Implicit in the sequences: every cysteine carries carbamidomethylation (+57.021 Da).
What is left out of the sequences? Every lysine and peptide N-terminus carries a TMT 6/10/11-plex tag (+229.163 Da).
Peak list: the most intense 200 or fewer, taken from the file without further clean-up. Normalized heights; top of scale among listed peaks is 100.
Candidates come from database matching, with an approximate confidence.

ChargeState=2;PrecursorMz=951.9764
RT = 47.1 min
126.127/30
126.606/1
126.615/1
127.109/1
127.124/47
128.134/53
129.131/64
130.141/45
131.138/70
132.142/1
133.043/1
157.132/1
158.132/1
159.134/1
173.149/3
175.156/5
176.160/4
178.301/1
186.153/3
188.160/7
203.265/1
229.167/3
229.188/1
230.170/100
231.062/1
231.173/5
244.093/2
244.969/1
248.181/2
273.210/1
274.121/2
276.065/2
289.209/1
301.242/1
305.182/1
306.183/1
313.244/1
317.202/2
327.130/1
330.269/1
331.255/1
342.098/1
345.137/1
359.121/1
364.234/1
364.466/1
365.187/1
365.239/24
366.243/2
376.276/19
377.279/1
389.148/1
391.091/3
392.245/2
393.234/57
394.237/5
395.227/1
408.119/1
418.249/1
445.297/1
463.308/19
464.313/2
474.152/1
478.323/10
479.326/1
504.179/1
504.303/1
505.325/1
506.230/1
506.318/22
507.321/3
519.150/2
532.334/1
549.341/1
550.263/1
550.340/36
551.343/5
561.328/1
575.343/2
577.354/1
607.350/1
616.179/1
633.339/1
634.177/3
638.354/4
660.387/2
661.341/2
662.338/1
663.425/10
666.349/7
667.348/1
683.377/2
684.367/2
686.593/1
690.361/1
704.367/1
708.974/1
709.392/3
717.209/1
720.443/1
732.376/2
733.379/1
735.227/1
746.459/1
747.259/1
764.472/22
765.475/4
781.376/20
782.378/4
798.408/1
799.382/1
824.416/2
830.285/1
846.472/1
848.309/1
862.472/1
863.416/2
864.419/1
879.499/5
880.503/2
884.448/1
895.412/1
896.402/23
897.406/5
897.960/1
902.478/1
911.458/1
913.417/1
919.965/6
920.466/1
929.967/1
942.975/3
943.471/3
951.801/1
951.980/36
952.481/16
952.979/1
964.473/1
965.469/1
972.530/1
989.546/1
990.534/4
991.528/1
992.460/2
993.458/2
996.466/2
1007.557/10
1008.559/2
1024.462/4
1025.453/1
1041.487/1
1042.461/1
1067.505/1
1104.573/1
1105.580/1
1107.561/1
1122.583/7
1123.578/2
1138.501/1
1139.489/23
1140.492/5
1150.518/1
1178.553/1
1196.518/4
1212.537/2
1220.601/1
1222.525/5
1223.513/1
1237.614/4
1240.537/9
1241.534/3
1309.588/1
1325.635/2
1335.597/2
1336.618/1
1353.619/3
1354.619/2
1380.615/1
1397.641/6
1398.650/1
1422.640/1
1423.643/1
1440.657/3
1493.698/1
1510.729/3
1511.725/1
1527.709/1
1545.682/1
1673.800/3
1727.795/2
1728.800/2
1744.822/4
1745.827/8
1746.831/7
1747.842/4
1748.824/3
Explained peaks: 376.28 -> y1 +K; 463.31 -> y2 +S; 550.34 -> y3 +S; 663.43 -> y4 +I; 764.47 -> y5 +T; 879.50 -> y6 +D; 1007.56 -> y7 +Q; 1122.58 -> y8 +N(+0.98); 1237.61 -> y9 +D; 1397.64 -> y10 +C; 1510.73 -> y11 +I; 393.23 -> b1 +Y; 506.32 -> b2 +I; 666.35 -> b3 +C; 781.38 -> b4 +D; 896.40 -> b5 +N(+0.98); 1024.46 -> b6 +Q; 1139.49 -> b7 +D; 1240.54 -> b8 +T; 1353.62 -> b9 +I; 1440.66 -> b10 +S; 445.30 -> y2-H2O; 532.33 -> y3-H2O; 746.46 -> y5-H2O; 862.47 -> y6-NH3; 989.55 -> y7-H2O; 990.53 -> y7-NH3; 1104.57 -> y8-H2O; 1380.62 -> y10-NH3; 1493.70 -> y11-NH3; 1222.53 -> b8-H2O; 1223.51 -> b8-NH3; 1422.64 -> b10-H2O; 365.24 -> a1; 478.32 -> a2; 638.35 -> a3; 996.47 -> a6; 1212.54 -> a8; 942.98 -> precursor-H2O++; 951.98 -> precursor++; 231.06 -> int(DN(+0.98)); 244.09 -> int(N(+0.98)Q); 274.12 -> int(IC); 276.07 -> int(CD); 359.12 -> int(DN(+0.98)Q); 389.15 -> int(ICD); 391.09 -> int(CDN(+0.98)); 504.18 -> int(ICDN(+0.98)); 519.15 -> int(CDN(+0.98)Q); 133.04 -> imm C(cam); 230.17 -> cleaved tag; 126.13 -> reporter ion; 127.12 -> reporter ion; 128.13 -> reporter ion; 129.13 -> reporter ion; 130.14 -> reporter ion; 131.14 -> reporter ion; 132.14 -> reporter ion M+1; 231.17 -> cleaved tag M+1; 366.24 -> a1 M+1; 377.28 -> y1 M+1; 394.24 -> b1 M+1; 464.31 -> y2 M+1; 479.33 -> a2 M+1; 507.32 -> b2 M+1; 551.34 -> y3 M+1; 667.35 -> b3 M+1; 765.48 -> y5 M+1; 782.38 -> b4 M+1; 880.50 -> y6 M+1; 897.41 -> b5 M+1; 943.47 -> precursor-H2O++ M+1; 952.48 -> precursor++ M+1; 952.98 -> precursor++ M+2; 1008.56 -> y7 M+1; 1105.58 -> y8-H2O M+1; 1123.58 -> y8 M+1; 1140.49 -> b7 M+1; 1241.53 -> b8 M+1; 1354.62 -> b9 M+1; 1398.65 -> y10 M+1; 1423.64 -> b10-H2O M+1; 1511.73 -> y11 M+1
Match: YICDN(+0.98)QDTISSK (0.99)
Mods: deamidation on N5; Chemical formula: C75[13C]8H133N17[15N]2O29S; Bonds covered: 11 of 11; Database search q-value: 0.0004; Protein's organism: Bos taurus; Measured neutral mass: 1901.938 Da; Order not shown by the fragments: none

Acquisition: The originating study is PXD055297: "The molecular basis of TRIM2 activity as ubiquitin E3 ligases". The study's record names Homo sapiens and Mus musculus. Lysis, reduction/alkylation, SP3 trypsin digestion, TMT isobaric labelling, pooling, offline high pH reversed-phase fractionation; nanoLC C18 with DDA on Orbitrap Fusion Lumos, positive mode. Experimental condition: method: TMT isobaric labelling, high pH reversed-phase fractionation, nanoLC-MS/MS DDA; fraction: fraction 10. The enzyme used for digestion was trypsin. Fragmentation was done with HCD.